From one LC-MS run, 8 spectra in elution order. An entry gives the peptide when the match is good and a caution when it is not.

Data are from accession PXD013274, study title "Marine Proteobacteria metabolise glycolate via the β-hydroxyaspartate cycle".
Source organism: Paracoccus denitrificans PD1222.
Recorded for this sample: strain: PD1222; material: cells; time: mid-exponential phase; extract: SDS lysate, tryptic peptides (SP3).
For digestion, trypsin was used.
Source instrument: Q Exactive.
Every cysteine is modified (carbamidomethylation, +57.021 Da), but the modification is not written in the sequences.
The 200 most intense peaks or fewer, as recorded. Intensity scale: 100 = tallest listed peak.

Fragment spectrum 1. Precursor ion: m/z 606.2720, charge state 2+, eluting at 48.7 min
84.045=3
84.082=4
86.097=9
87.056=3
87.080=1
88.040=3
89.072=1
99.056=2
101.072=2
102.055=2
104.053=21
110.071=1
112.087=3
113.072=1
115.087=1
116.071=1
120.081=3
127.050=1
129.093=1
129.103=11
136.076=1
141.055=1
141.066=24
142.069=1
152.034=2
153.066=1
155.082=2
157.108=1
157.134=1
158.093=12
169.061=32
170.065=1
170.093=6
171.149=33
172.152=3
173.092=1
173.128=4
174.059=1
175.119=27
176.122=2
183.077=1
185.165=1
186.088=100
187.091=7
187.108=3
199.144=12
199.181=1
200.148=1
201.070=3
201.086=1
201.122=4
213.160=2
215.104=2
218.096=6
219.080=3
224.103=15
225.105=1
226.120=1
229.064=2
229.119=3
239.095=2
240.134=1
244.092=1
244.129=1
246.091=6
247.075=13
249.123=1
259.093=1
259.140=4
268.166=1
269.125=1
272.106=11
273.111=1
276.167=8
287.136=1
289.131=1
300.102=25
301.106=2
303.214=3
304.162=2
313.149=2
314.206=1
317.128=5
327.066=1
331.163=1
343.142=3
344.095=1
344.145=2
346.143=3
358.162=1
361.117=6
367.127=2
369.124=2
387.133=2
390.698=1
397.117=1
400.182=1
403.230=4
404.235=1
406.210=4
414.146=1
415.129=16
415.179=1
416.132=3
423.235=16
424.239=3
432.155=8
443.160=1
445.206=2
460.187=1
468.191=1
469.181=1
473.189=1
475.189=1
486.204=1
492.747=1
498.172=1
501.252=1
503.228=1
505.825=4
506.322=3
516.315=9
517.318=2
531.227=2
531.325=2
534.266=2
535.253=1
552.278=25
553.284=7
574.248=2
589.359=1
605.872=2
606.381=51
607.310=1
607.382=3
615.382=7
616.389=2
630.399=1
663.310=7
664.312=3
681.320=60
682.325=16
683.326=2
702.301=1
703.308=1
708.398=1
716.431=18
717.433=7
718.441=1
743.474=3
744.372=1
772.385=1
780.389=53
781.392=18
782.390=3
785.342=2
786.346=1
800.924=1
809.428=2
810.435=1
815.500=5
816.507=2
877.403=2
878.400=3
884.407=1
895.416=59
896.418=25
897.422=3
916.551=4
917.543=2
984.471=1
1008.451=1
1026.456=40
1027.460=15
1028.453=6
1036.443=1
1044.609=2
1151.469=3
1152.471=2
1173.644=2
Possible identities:
- ANMDVEEFTR (99%)
Modifications: none | Explained intensity: 66% | Protein's organism: Paracoccus denitrificans | Neutral mass: 1210.529 Da
Annotation: [(84.05, "E-H2O immonium"), (87.06, "N immonium"), (88.04, "D immonium"), (102.06, "E immonium"), (104.05, "M immonium"), (112.09, "R-NH3 immonium"), (120.08, "F immonium"), (157.11, "y1-H2O"), (158.09, "a2"), (169.06, "b2-NH3"), (170.07, "b2-NH3 M+1"), (175.12, "y1"), (176.12, "y1 M+1"), (186.09, "b2"), (187.09, "b2 M+1"), (187.11, "internal DV-CO"), (201.12, "internal VE-CO"), (215.10, "internal DV"), (218.10, "internal NM-CO"), (219.08, "internal MD-CO"), (229.12, "internal VE"), (246.09, "internal NM"), (247.08, "internal MD"), (249.12, "internal FT"), (259.09, "internal EE"), (259.14, "y2-NH3"), (276.17, "y2"), (289.13, "a3"), (300.10, "b3-NH3"), (301.11, "b3-NH3 M+1"), (317.13, "b3"), (344.15, "internal DVE"), (346.14, "internal MDV"), (358.16, "internal VEE"), (361.12, "internal NMD"), (390.70, "y6²⁺"), (406.21, "y3-NH3"), (414.15, "b4-H2O"), (415.13, "b4-NH3"), (416.13, "b4-NH3 M+1"), (423.24, "y3"), (424.24, "y3 M+1"), (432.16, "b4"), (460.19, "internal NMDV"), (473.19, "internal DVEE"), (475.19, "internal MDVE"), (503.23, "a5"), (531.23, "b5"), (534.27, "y4-H2O"), (535.25, "y4-NH3"), (552.28, "y4"), (553.28, "y4 M+1"), (663.31, "y5-H2O"), (664.31, "y5-H2O M+1"), (681.32, "y5"), (682.33, "y5 M+1"), (683.33, "y5 M+2"), (780.39, "y6"), (781.39, "y6 M+1"), (782.39, "y6 M+2"), (877.40, "y7-H2O"), (895.42, "y7"), (896.42, "y7 M+1"), (897.42, "y7 M+2"), (1008.45, "y8-H2O"), (1026.46, "y8"), (1027.46, "y8 M+1")]
Probable second peptide in the scan: VVSDKNEQTVTVLVER (3+), giving b2 199.14, y2 304.16, y3 403.23, y4 516.32, y5 615.38, y6 716.43, b7 772.39, y7 815.50, y8 916.55, y9 1044.61, y10 1173.64

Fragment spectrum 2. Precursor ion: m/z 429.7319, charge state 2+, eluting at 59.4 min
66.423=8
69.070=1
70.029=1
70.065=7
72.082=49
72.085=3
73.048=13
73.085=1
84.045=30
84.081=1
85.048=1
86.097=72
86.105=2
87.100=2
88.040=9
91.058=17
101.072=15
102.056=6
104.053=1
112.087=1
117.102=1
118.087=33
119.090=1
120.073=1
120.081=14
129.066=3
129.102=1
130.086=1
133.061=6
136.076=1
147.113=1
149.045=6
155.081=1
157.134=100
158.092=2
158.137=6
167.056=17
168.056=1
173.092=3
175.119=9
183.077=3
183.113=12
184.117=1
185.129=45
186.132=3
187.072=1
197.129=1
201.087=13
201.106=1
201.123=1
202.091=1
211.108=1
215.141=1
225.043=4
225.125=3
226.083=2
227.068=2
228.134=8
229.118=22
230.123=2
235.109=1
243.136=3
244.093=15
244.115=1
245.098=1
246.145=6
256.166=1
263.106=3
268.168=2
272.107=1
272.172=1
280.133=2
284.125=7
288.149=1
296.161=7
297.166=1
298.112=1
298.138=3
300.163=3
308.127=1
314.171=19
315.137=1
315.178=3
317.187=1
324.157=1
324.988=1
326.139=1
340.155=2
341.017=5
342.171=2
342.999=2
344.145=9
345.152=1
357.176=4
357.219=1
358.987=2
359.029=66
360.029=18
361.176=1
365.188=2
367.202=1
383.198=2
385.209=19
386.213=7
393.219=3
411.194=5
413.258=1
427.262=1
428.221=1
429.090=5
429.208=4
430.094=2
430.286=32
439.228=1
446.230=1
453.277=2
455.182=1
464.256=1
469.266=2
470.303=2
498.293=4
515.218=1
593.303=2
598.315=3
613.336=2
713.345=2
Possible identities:
- AIEALDQV (99%)
Modifications: none | Explained intensity: 60% | Protein's organism: Paracoccus denitrificans | Neutral mass: 857.449 Da
Annotation: [(72.08, "V immonium"), (73.09, "V immonium M+1"), (84.05, "E-H2O immonium"), (85.05, "E-H2O immonium M+1"), (86.10, "L/I immonium"), (87.10, "L/I immonium M+1"), (88.04, "D immonium"), (101.07, "Q immonium"), (102.06, "E immonium"), (118.09, "y1"), (119.09, "y1 M+1"), (157.13, "a2"), (158.14, "a2 M+1"), (173.09, "internal EA-CO"), (183.08, "internal EA-H2O"), (185.13, "b2"), (186.13, "b2 M+1"), (201.09, "internal EA"), (202.09, "internal EA M+1"), (215.14, "internal IE-CO"), (225.13, "internal IE-H2O"), (228.13, "y2-H2O"), (229.12, "y2-NH3"), (230.12, "y2-NH3 M+1"), (243.14, "internal IE"), (244.09, "internal DQ"), (245.10, "internal DQ M+1"), (246.15, "y2"), (296.16, "b3-H2O"), (297.17, "b3-H2O M+1"), (314.17, "b3"), (344.15, "y3-NH3"), (345.15, "y3-NH3 M+1"), (357.18, "internal LDQ"), (361.18, "y3"), (367.20, "b4-H2O"), (385.21, "b4"), (386.21, "b4 M+1"), (498.29, "b5")]

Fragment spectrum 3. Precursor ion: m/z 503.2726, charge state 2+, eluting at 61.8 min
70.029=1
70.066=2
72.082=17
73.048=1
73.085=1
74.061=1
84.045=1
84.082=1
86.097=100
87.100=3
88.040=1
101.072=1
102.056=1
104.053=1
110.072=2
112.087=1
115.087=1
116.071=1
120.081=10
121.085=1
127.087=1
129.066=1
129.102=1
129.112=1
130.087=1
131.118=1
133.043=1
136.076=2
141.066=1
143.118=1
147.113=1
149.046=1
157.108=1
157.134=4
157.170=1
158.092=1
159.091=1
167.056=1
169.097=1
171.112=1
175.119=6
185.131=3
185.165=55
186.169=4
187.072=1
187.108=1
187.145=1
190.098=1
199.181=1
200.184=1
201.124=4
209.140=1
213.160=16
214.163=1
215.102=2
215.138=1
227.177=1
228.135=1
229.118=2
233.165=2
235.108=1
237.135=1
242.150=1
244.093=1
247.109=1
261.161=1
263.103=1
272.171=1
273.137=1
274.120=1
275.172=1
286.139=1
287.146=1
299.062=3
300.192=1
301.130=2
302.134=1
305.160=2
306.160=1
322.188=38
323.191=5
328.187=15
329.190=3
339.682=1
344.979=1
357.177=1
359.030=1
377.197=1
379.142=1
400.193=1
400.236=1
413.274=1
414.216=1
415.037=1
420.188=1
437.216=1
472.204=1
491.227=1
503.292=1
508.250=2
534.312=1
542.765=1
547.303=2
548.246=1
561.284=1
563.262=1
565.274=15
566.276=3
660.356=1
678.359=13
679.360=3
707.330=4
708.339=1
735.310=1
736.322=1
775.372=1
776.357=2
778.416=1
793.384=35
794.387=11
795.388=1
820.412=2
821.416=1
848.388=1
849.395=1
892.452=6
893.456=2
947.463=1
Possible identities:
- IVDLGADFR (99%)
Modifications: none | Explained intensity: 87% | Protein's organism: Paracoccus denitrificans | Neutral mass: 1004.531 Da
Annotation: [(72.08, "V immonium"), (73.09, "V immonium M+1"), (86.10, "L/I immonium"), (87.10, "L/I immonium M+1"), (88.04, "D immonium"), (101.07, "internal GA-CO"), (112.09, "R-NH3 immonium"), (120.08, "F immonium"), (121.09, "F immonium M+1"), (129.07, "internal GA"), (129.11, "R immonium"), (143.12, "internal LG-CO"), (157.11, "y1-H2O"), (158.09, "y1-NH3"), (171.11, "internal LG"), (175.12, "y1"), (185.17, "a2"), (186.17, "a2 M+1"), (187.07, "internal AD"), (187.11, "internal VD-CO"), (201.12, "internal DL-CO"), (213.16, "b2"), (214.16, "b2 M+1"), (215.10, "internal VD"), (229.12, "internal DL"), (235.11, "internal DF-CO"), (242.15, "internal LGA"), (244.09, "internal GAD"), (263.10, "internal DF"), (286.14, "internal DLG"), (287.15, "internal DLG M+1"), (300.19, "a3"), (305.16, "y2-NH3"), (306.16, "y2-NH3 M+1"), (322.19, "y2"), (323.19, "y2 M+1"), (328.19, "b3"), (329.19, "b3 M+1"), (339.68, "y6²⁺"), (357.18, "internal DLGA"), (420.19, "y3-NH3"), (437.22, "y3"), (491.23, "y4-NH3"), (508.25, "y4"), (548.25, "y5-NH3"), (565.27, "y5"), (566.28, "y5 M+1"), (678.36, "y6"), (679.36, "y6 M+1"), (775.37, "y7-H2O"), (776.36, "y7-NH3"), (793.38, "y7"), (794.39, "y7 M+1"), (795.39, "y7 M+2"), (892.45, "y8"), (893.46, "y8 M+1")]

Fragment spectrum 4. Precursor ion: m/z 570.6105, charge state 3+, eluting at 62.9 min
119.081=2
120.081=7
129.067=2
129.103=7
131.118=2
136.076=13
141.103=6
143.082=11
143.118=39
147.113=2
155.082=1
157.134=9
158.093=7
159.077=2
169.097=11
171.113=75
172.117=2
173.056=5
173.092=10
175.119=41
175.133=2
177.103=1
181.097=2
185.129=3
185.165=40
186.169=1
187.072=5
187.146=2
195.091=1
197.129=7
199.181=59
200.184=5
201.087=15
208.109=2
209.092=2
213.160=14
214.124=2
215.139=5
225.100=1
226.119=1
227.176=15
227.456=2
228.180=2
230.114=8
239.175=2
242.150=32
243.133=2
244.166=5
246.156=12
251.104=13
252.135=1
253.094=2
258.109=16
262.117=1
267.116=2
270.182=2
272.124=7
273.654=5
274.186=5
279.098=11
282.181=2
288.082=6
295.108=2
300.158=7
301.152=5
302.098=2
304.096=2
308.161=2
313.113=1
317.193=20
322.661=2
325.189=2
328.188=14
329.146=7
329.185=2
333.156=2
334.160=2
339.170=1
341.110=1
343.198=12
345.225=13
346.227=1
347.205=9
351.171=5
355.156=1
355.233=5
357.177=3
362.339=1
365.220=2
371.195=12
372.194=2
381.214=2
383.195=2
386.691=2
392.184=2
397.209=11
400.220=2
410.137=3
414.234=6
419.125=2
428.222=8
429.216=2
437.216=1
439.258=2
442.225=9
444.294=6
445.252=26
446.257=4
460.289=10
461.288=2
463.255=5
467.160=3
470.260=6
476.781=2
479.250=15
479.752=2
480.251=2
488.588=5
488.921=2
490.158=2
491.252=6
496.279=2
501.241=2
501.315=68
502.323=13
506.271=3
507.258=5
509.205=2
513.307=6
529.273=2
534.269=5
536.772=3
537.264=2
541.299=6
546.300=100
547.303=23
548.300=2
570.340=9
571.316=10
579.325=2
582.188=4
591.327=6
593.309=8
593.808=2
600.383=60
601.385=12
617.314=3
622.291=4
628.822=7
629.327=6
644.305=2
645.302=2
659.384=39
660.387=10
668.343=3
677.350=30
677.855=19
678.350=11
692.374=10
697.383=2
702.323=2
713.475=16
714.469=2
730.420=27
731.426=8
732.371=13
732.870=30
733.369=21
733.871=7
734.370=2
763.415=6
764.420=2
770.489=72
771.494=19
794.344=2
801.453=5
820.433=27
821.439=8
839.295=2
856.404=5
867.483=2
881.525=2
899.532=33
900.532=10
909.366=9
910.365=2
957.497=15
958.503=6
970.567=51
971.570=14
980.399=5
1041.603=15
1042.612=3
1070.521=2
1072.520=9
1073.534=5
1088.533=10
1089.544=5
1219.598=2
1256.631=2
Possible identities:
- VIDYMGDDAAITQAAR (99%)
Modifications: none | Explained intensity: 29% | Protein's organism: Paracoccus denitrificans | Neutral mass: 1708.810 Da
Annotation: [(136.08, "Y immonium"), (158.09, "y1-NH3"), (175.12, "y1"), (185.17, "a2"), (186.17, "a2 M+1"), (213.16, "b2"), (246.16, "y2"), (258.11, "internal DAA"), (273.65, "y5²⁺"), (288.08, "internal GDD"), (301.15, "internal TQA"), (302.10, "internal DDA"), (304.10, "internal MGD"), (317.19, "y3"), (325.19, "internal ITQ-H2O"), (328.19, "b3"), (343.20, "internal ITQ"), (392.18, "internal IDY"), (410.14, "internal DYM"), (414.23, "internal AITQ"), (419.13, "internal MGDD"), (428.22, "y4-NH3"), (445.25, "y4"), (446.26, "y4 M+1"), (463.26, "a4"), (467.16, "internal DYMG"), (491.25, "b4"), (507.26, "y10-H2O²⁺"), (529.27, "y5-NH3"), (546.30, "y5"), (547.30, "y5 M+1"), (622.29, "b5"), (659.38, "y6"), (660.39, "y6 M+1"), (730.42, "y7"), (731.43, "y7 M+1"), (794.34, "b7"), (801.45, "y8"), (909.37, "b8"), (910.37, "b8 M+1"), (980.40, "b9"), (1070.52, "y11-H2O"), (1088.53, "y11"), (1089.54, "y11 M+1")]
Probable second peptide in the scan: VAAEGLVGVAVR (2+), giving b2 171.11, b3 242.15, y2 274.19, y3 345.23, b4 371.20, y4 444.29, y5 501.32, b6 541.30, y6 600.38, b8 697.38, y8 770.49, y9 899.53, y10 970.57, y11 1041.60

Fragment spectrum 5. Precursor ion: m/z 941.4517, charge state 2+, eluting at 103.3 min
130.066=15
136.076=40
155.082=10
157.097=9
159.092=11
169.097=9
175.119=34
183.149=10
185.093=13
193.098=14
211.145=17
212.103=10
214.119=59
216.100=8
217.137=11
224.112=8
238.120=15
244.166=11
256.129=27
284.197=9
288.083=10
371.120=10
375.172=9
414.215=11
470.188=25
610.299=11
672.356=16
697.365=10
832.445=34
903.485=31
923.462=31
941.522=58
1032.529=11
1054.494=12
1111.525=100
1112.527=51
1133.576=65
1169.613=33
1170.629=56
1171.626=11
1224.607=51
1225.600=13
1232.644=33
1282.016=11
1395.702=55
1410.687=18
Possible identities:
- TDPSAWLGMAEIYGGTGR (90%)
Modifications: none | Explained intensity: 38% | Protein's organism: Paracoccus denitrificans | Neutral mass: 1880.889 Da
Annotation: [(136.08, "Y immonium"), (159.09, "W immonium"), (175.12, "y1"), (216.10, "internal GGT"), (238.12, "internal PSA-H2O"), (256.13, "internal PSA"), (610.30, "y6"), (923.46, "y9"), (1054.49, "y10"), (1111.53, "y11"), (1112.53, "y11 M+1"), (1224.61, "y12"), (1225.60, "y12 M+1"), (1410.69, "y13")]

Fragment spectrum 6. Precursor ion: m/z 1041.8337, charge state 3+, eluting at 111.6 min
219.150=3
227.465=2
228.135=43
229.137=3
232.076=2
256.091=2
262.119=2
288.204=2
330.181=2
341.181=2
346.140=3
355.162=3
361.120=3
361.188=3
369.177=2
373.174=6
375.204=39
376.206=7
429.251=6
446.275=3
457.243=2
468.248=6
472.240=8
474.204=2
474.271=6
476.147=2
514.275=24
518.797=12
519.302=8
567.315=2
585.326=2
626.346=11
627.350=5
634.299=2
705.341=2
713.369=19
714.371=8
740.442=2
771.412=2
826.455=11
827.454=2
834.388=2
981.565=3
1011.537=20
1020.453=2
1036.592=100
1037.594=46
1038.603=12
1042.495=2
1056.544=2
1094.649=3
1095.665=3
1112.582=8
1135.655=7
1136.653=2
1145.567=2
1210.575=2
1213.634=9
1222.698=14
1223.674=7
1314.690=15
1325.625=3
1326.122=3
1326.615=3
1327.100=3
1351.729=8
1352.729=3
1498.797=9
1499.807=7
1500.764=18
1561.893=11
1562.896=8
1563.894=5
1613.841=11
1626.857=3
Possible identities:
- LNFVCAEDAGDTGFQFESVPLLSNSHLR (99%)
Modifications: only the fixed ones | Explained intensity: 67% | Protein's organism: Paracoccus denitrificans | Neutral mass: 3122.479 Da
Annotation: [(228.14, "b2"), (229.14, "b2 M+1"), (232.08, "internal CA"), (262.12, "internal NF"), (288.20, "y2"), (361.12, "internal CAE"), (361.19, "internal NFV"), (375.20, "b3"), (376.21, "b3 M+1"), (446.28, "a4"), (457.24, "b4-NH3"), (474.27, "b4"), (476.15, "internal CAED"), (518.80, "y9²⁺"), (519.30, "y9²⁺ M+1"), (626.35, "y5"), (627.35, "y5 M+1"), (634.30, "b5"), (705.34, "b6"), (713.37, "y6"), (714.37, "y6 M+1"), (826.46, "y7"), (827.45, "y7 M+1"), (834.39, "b7"), (1020.45, "b9"), (1036.59, "y9"), (1037.59, "y9 M+1"), (1038.60, "y9 M+2"), (1135.66, "y10"), (1136.65, "y10 M+1"), (1145.57, "y21²⁺"), (1222.70, "y11"), (1325.63, "y24²⁺"), (1326.12, "y24²⁺ M+1"), (1326.62, "y24²⁺ M+2"), (1351.73, "y12"), (1352.73, "y12 M+1"), (1498.80, "y13"), (1499.81, "y13 M+1"), (1626.86, "y14")]

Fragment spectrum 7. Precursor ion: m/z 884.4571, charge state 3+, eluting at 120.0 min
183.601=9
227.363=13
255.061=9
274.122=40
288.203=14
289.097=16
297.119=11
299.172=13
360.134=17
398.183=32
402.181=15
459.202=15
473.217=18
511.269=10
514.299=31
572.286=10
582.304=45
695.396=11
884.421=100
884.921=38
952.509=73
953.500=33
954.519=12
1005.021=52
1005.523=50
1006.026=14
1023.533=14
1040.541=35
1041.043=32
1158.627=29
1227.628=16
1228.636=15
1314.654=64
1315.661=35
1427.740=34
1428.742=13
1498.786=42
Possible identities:
- LCQAVAPGGWLAISGFAPGHFPELR (99%)
Modifications: only the fixed ones | Explained intensity: 67% | Protein's organism: Paracoccus denitrificans | Neutral mass: 2650.349 Da
Annotation: [(274.12, "b2"), (288.20, "y2"), (289.10, "internal CQ"), (299.17, "internal QAV"), (360.13, "internal CQA"), (398.18, "internal PGGW"), (402.18, "b3"), (459.20, "internal CQAV"), (473.22, "b4"), (511.27, "internal PGGWL"), (514.30, "y4"), (572.29, "b5"), (582.30, "internal PGGWLA"), (1005.02, "y19²⁺"), (1005.52, "y19²⁺ M+1"), (1006.03, "y19²⁺ M+2"), (1023.53, "y9"), (1040.54, "y20²⁺"), (1041.04, "y20²⁺ M+1"), (1227.63, "y11"), (1228.64, "y11 M+1"), (1314.65, "y12"), (1315.66, "y12 M+1"), (1427.74, "y13"), (1428.74, "y13 M+1"), (1498.79, "y14")]

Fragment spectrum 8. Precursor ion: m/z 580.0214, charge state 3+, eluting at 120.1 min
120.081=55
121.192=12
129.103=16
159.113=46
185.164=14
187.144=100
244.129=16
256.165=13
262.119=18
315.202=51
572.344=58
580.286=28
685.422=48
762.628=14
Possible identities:
- SVGVVISAGLGILGVTPAK (60%)
Neutral mass: 1737.042 Da
Annotation: [(129.10, "y1-H2O"), (159.11, "a2"), (244.13, "b3"), (256.17, "internal VGV"), (315.20, "y3"), (572.34, "y6"), (685.42, "y7")]